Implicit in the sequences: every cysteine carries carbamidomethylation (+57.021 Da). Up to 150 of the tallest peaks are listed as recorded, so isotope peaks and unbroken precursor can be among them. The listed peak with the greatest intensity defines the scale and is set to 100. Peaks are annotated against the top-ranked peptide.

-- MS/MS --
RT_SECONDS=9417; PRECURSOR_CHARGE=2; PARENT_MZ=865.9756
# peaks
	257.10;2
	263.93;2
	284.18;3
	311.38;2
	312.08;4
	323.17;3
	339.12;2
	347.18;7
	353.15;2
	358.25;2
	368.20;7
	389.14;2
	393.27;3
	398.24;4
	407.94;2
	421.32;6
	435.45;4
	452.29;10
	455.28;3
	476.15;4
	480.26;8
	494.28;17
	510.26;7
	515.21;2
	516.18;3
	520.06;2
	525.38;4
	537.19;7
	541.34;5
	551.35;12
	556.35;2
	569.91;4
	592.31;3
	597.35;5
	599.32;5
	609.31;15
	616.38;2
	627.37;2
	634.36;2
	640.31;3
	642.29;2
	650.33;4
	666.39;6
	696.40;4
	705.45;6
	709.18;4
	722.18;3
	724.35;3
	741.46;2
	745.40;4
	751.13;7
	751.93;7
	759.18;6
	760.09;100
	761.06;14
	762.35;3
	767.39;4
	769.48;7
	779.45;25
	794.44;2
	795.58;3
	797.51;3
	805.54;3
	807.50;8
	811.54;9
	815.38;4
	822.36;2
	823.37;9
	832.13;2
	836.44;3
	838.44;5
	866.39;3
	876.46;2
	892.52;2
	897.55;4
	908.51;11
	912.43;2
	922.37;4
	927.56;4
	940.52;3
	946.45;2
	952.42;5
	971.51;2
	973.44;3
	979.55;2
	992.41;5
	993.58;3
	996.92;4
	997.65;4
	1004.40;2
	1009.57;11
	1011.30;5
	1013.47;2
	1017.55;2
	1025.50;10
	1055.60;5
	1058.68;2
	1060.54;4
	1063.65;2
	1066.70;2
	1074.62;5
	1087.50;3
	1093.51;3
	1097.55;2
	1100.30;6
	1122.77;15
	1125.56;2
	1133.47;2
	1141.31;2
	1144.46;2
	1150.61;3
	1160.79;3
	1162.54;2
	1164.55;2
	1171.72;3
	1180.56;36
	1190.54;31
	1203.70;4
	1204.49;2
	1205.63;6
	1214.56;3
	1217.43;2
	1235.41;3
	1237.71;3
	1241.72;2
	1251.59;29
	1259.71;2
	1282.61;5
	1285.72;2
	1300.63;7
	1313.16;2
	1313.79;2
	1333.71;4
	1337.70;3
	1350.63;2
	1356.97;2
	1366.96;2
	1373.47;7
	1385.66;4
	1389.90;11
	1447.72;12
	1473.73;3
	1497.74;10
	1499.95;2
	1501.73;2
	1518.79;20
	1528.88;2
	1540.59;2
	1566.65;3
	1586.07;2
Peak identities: 347.18 = y3 +LSK, 494.28 = y4 +F, 609.31 = y5 +D, 779.45 = y7 +GI, 908.51 = y8 +E, 1180.56 = y11 +GNT, 1251.59 = y12 +A, 1518.79 = y15 +PGL, 760.09 = y15++, 480.26 = b5, 551.35 = b6 +A, 823.37 = b9 +GNT, 952.42 = b10 +E, 1122.77 = b12 +GI, 1237.71 = b13 +D, 1497.74 = b15 +FL, 592.31 = y5-NH3, 1162.54 = y11-H2O, 1501.73 = y15-NH3, 805.54 = b9-H2O, 452.29 = a5, 1009.57 = b11 or y9
Likeliest peptide: LVPGLAGNTEGIDFLSK - 99%
Modified residues: none; Elemental formula: C78H127N19O25; Monoisotopic mass: 1729.9251 Da; Error: +6.7 ppm; Bonds covered: 9 of 16; Protein: Mitogen-activated protein kinase (CGC20_35845, A0A3S7WR45); Neutral mass: 1729.937 Da

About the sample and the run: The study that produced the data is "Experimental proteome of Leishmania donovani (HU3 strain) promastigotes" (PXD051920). Species sampled: Leishmania donovani. Deep proteome profiling of Leishmania donovani HU3 promastigotes used for proteogenomic re-annotation of the genome, including new protein-coding genes, N-terminal extensions and post-translational modifications. A single cultured sample was digested by different procedures (S-Trap or in-gel, trypsin or chymotrypsin) and analysed by LC-MS/MS; there are no experimental groups. Sample details: strain: HU3; material: promastigote cells; time: mid-logarithmic growth phase; medium: RPMI with 10% fetal bovine serum and hemin. Enzymatic digestion was performed using trypsin. The experiment used LTQ Orbitrap Velos as its mass spectrometer. Expect fragment mass errors of up to 0.5 m/z.